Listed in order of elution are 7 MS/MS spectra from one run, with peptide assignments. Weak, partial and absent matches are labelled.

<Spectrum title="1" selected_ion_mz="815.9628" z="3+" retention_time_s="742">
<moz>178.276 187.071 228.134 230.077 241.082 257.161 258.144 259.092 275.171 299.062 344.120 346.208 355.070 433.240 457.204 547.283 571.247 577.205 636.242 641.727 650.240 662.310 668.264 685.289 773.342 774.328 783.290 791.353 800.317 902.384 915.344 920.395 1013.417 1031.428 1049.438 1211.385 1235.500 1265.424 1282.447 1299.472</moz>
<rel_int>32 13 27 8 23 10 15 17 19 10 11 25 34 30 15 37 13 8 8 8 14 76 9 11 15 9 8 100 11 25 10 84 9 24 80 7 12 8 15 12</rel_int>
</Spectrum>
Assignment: INNDNNDDT[+79.9663]DGEEEEDNSAQK (prob. 95%)
Mods: phosphorylation on T9
Protein's organism: Saccharomyces cerevisiae
Neutral mass: 2444.867 Da
Peak labels: 187.071 int. GE, 228.134 b2, 230.077 int. ND, 241.082 int. EE-H2O, 257.161 y2-H2O, 258.144 y2-NH3, 259.092 int. EE, 275.171 y2, 344.120 int. NND, 346.208 y3, 433.240 y4, 457.204 b4, 547.283 y5, 571.247 b5, 662.310 y6, 668.264 b6-NH3, 685.289 b6, 773.342 y7-H2O, 774.328 y7-NH3, 791.353 y7, 800.317 b7, 902.384 y8-H2O, 915.344 b8, 920.395 y8, 1031.428 y9-H2O, 1049.438 y9, 1211.385 b10, 1235.500 y11, 1299.472 b12-H3PO4

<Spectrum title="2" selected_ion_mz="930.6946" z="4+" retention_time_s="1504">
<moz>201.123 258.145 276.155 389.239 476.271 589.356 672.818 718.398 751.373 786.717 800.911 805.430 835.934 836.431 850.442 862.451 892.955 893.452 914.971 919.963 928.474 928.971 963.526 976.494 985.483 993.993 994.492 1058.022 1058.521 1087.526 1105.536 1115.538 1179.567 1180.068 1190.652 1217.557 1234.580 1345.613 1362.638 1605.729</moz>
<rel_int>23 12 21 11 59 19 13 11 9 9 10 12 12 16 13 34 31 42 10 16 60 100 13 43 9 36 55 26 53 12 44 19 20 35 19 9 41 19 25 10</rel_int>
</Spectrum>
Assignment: DISIANHVINIHTGNANAMQN[+0.9840]QQEENGSEISIEK (prob. 75%); or DISIANHVINIHTGNANAMQ[+0.9840]NQQEENGSEISIEK (prob. 10%); or DISIANHVINIHTGN[+0.9840]ANAMQNQQEENGSEISIEK (prob. 10%)
Protein's organism: Saccharomyces cerevisiae
Neutral mass: 3718.749 Da
Peak labels, assuming the first: 201.123 a2, 258.145 y2-H2O, 276.155 y2, 389.239 y3, 476.271 y4, 589.356 y5, 672.818 y12-H2O++, 718.398 y6, 751.373 b7, 786.717 b22+++, 805.430 y7, 835.934 b16++, 836.431 b16++ M+1, 850.442 b8, 862.451 y8, 892.955 b17++, 893.452 b17++ M+1, 919.963 b18-NH3++, 928.474 b18++, 928.971 b18++ M+1, 963.526 b9, 976.494 y9, 985.483 b19-NH3++, 993.993 b19++, 994.492 b19++ M+1, 1058.022 b20++, 1058.521 b20++ M+1, 1087.526 y10-H2O, 1105.536 y10, 1115.538 b21++, 1179.567 b22++, 1180.068 b22++ M+1, 1190.652 b11, 1217.557 y11-NH3, 1234.580 y11, 1345.613 y12-NH3, 1362.638 y12, 1605.729 y14

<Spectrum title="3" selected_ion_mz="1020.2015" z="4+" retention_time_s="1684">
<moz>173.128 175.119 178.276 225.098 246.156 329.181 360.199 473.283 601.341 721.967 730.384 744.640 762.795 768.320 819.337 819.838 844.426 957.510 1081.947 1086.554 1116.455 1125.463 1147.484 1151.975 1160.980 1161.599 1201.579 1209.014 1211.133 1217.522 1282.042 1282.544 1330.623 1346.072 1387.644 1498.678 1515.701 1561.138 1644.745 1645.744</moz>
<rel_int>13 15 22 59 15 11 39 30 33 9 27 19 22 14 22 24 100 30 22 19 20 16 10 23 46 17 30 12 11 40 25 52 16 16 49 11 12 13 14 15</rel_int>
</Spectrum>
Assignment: SHPENDEDREGEELKN[-17.0265]NGESAIEQGEDEINEQLNAR (prob. 35%); or SHPENDEDREGEELKNN[-17.0265]GESAIEQGEDEINEQLNAR (prob. 35%)
Neutral mass: 4076.777 Da
Peak labels, assuming the first: 175.119 y1, 225.098 b2, 246.156 y2, 360.199 y3, 473.283 y4, 601.341 y5, 730.384 y6, 762.795 b13++, 819.337 b14++, 819.838 b14++ M+1, 844.426 y7, 957.510 y8, 1081.947 b19++, 1086.554 y9, 1116.455 b20-H2O++, 1125.463 b20++, 1151.975 b21-H2O++, 1160.980 b21++, 1201.579 y10, 1209.014 b22-NH3++, 1217.522 b22++, 1282.042 b23++, 1282.544 b23++ M+1, 1330.623 y11, 1346.072 b24++, 1387.644 y12, 1498.678 y13-NH3, 1515.701 y13, 1561.138 b28++, 1644.745 y14, 1645.744 y14 M+1

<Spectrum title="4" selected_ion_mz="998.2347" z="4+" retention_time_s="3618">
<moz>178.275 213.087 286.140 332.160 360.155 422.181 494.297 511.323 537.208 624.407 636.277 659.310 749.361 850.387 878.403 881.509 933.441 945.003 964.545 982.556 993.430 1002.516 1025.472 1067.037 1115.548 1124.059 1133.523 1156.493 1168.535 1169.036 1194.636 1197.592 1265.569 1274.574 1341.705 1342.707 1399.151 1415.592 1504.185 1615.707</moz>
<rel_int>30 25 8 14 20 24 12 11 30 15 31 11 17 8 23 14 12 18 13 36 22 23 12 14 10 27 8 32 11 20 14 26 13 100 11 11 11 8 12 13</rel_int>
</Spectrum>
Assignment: [+42.0106]-QVIKLQETPDFVPDGQTPHSISLC[+57.0215]VYDELVDSC[+57.0215]R isolated at M+2 (prob. 95%)
Mods: acetylation on the N-terminus, carbamidomethylation on C24 and carbamidomethylation on C33
Protein's organism: Saccharomyces cerevisiae
Neutral mass: 3988.910 Da (M+2 peak)
Peak labels: 213.087 int. PD, 360.155 int. PDF, 422.181 y3, 494.297 b4-NH3, 511.323 b4, 537.208 y4, 624.407 b5, 636.277 y5, 749.361 y6, 878.403 y7, 881.509 b7, 964.545 b8-H2O, 982.556 b8, 993.430 y8, 1025.472 y17++, 1156.493 y9, 1168.535 y20++, 1169.036 y20++ M+1, 1194.636 b10, 1265.569 y22-H2O++, 1274.574 y22++, 1341.705 b11, 1342.707 b11 M+1, 1415.592 y11, 1615.707 y13

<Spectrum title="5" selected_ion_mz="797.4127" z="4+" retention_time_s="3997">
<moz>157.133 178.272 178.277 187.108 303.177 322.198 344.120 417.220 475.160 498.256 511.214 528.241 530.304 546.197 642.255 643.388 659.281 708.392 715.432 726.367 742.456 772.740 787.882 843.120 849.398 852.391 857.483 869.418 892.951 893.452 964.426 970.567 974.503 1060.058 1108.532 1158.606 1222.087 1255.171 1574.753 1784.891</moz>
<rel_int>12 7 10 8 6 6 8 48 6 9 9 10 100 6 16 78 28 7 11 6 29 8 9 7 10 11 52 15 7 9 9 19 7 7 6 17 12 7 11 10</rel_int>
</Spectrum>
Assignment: AIDNNMPLPTK[+42.0106]EIDYKDDVLDVILNQR isolated at M+2 (prob. 75%); or AIDNNMPLPTKEIDYK[+42.0106]DDVLDVILNQR isolated at M+2 (prob. 15%)
Protein's organism: Saccharomyces cerevisiae
Neutral mass: 3185.622 Da (M+2 peak)
Peak labels, assuming the first: 157.133 a2, 303.177 y2, 322.198 y5++, 344.120 int. DNN, 417.220 y3, 475.160 int. DNNM, 498.256 int. PTK[+42.0106]E, 511.214 b5-NH3, 528.241 b5, 530.304 y4, 642.255 b6-NH3, 643.388 y5, 659.281 b6, 708.392 int. PLPTK[+42.0106]E, 726.367 int. PTK[+42.0106]EID, 742.456 y6, 772.740 y19+++, 852.391 b8-NH3, 857.483 y7, 869.418 b8, 970.567 y8, 974.503 y16++, 1158.606 y19++, 1222.087 b21++, 1255.171 y21-NH3++

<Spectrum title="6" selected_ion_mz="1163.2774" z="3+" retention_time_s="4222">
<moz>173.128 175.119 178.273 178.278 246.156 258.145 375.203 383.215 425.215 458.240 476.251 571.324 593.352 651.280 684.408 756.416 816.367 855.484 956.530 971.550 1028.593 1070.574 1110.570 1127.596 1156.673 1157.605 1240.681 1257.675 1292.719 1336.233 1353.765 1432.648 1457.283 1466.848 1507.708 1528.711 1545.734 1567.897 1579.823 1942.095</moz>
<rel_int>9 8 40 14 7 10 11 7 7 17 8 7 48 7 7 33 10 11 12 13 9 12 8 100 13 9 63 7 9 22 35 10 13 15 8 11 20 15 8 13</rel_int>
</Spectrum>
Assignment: SLGAGGMNQSNSNTLIGFK[+42.0106]TLILGNTVYPLHAR isolated at M+1 (prob. 99%)
Mods: acetylation on K19
Protein's organism: Saccharomyces cerevisiae
Neutral mass: 3486.810 Da (M+1 peak)
Peak labels: 173.128 a2, 175.119 y1, 246.156 y2, 258.145 b3, 375.203 int. GFK[+42.0106], 383.215 y3, 425.215 b6-H2O, 476.251 int. GFK[+42.0106]T, 593.352 y5, 756.416 y6, 816.367 b9, 855.484 y7, 956.530 y8, 971.550 y17++, 1070.574 y9, 1110.570 y10-NH3, 1127.596 y10, 1240.681 y11, 1292.719 y23++, 1336.233 y24++, 1353.765 y12, 1432.648 b15, 1457.283 y26++, 1466.848 y13, 1528.711 b16-NH3, 1545.734 b16, 1567.897 y14, 1579.823 y29++, 1942.095 y17

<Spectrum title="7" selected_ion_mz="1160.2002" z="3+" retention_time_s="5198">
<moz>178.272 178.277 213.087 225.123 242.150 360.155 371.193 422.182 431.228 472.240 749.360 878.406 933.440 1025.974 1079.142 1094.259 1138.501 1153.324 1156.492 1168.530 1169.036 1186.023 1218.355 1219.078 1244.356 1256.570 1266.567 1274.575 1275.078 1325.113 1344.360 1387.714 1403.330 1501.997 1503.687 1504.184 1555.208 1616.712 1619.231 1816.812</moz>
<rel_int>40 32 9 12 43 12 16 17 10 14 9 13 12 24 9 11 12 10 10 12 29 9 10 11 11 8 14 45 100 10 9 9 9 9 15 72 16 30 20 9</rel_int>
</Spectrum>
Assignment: no reliable match
Neutral mass: 3477.579 Da

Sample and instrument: Sample organism: Saccharomyces cerevisiae. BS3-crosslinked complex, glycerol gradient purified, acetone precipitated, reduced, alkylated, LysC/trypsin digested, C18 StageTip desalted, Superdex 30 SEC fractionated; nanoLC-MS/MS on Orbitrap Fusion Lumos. Sample conditions: run type: fraction series; material: purified MCM2-7 double hexamer-Sld3/Sld7 protein complex; treatment: BS3 crosslinking; dose: 5 mM BS3; extract: tryptic peptides, size exclusion enriched crosslinked peptides; fraction: SEC fraction 6. Proteolysis: trypsin. For these measurements the instrument was Orbitrap Fusion Lumos.